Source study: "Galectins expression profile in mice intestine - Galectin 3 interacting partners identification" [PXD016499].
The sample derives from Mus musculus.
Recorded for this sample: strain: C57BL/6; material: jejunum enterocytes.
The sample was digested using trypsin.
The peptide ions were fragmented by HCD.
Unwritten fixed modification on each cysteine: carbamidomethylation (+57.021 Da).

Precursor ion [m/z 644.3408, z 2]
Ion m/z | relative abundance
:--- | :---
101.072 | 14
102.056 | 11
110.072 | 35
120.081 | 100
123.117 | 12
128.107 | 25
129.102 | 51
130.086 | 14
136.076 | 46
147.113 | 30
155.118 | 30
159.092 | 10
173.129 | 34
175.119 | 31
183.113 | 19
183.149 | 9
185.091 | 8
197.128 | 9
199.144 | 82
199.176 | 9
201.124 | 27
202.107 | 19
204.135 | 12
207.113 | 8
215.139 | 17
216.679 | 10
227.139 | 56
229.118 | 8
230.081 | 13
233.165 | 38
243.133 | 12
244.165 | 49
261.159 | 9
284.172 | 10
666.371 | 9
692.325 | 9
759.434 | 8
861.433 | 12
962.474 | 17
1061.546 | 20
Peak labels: y1 +K (147.113) | y2 +H (284.172) | y7 (861.433) | y8 +T (962.474) | y9 +V (1061.546) | b2 +[Delta:H(2)C(2)]-TV (227.139) | y1-H2O (129.102) | y1-NH3 (130.086) | a2 (199.144) | int(VT-CO) (173.129) | int(VT-H2O) (183.113) | int(VT) (201.124) | int(IE-CO) (215.139) | int(IE) (243.133) | Imm-E (102.056) | Imm-H (110.072) | Imm-F (120.081)
Candidate: [Delta:H(2)C(2)]-TVVTGIEMFHK (weak, 55%)
Neutral mass: 1286.667 Da